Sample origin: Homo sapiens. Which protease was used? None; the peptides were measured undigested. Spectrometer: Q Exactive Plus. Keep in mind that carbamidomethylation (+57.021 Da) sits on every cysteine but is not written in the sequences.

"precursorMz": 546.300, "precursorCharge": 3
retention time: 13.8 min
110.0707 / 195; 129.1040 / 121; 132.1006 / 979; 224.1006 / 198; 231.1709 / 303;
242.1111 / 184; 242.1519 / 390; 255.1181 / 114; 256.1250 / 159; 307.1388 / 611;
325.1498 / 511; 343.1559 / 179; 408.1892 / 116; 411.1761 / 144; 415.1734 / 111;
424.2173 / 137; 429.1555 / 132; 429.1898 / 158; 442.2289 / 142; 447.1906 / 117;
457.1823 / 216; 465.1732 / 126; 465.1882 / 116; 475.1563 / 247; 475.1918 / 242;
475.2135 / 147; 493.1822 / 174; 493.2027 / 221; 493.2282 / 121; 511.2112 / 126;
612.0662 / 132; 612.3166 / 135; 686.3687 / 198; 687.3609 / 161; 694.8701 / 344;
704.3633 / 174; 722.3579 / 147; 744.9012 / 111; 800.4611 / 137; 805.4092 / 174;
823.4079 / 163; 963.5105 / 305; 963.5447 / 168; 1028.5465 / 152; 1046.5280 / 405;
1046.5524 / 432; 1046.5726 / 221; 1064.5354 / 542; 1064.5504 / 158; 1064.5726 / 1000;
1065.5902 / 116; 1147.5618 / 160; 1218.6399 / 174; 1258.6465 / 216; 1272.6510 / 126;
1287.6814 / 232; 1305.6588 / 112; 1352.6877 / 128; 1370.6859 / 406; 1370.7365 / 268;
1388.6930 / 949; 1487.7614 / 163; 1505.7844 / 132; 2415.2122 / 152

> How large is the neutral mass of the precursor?
Result 1635.878 Da; calc: (m/z − 1.00728) × 3.

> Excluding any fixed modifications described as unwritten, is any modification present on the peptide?
Nope.

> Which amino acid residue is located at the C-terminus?
Leucine or isoleucine (L/I)

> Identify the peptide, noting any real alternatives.
IQTDKTIYTPGSTVL
P(correct): 99%

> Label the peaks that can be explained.
132.10	y(1)
231.17	y(2)
242.15	b(2)
442.23	internal PGSTV
687.36	b(6)
694.87	b(13)-H2O++
800.46	b(7)
963.51	b(8)
1046.55	b(9)-H2O
1064.57	b(9)
1218.64	b(11)
1287.68	b(12)-H2O
1305.66	b(12)
1388.69	b(13)-H2O
1487.76	b(14)-H2O
1505.78	b(14)

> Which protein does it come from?
Complement C3 (C3, P01024), residues 132 to 146 (other genes whose proteins hold it: 1).

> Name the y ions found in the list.
y1 and y2.